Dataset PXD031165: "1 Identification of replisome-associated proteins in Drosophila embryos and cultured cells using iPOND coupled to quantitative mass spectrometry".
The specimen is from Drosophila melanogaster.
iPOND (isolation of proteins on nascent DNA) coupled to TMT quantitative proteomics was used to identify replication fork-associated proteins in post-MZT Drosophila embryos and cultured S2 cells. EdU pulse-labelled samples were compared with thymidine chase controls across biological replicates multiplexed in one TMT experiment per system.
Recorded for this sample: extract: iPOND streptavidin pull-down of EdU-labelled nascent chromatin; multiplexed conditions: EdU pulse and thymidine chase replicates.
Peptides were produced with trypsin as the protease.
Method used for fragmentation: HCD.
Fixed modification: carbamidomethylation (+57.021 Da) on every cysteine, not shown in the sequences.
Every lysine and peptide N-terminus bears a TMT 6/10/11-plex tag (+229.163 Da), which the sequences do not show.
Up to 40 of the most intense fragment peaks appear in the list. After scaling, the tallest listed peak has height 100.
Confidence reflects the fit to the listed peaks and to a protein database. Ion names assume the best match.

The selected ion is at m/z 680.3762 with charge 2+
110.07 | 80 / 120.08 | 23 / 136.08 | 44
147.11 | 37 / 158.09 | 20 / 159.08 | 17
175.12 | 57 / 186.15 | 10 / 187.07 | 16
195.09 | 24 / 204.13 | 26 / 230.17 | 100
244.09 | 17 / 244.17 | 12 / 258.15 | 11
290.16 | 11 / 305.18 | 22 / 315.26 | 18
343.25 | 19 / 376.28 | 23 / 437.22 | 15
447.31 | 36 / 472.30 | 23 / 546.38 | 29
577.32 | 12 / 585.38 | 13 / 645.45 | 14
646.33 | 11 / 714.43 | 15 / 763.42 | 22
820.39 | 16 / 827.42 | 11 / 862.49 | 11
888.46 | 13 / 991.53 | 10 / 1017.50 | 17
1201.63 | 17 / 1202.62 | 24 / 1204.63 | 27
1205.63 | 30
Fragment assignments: 158.09 is y1-NH3; 175.12 is y1; 230.17 is whole tag; 315.26 is a1; 343.25 is b1; 472.30 is b2; 585.38 is b3; 646.33 is y6; 714.43 is b4; 888.46 is y8; 1017.50 is y9
Suggested sequence: LEIENQGTAR - confident
Mods: only the fixed ones
Formula: C54[13C]4H99N16[15N]O20
Precursor error: +1.6 ppm
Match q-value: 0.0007
Protein: Mediator of RNA polymerase II transcription subunit 21 (MED21, Q9W5P1)
Location: 94-103
Measured neutral mass: 1358.738 Da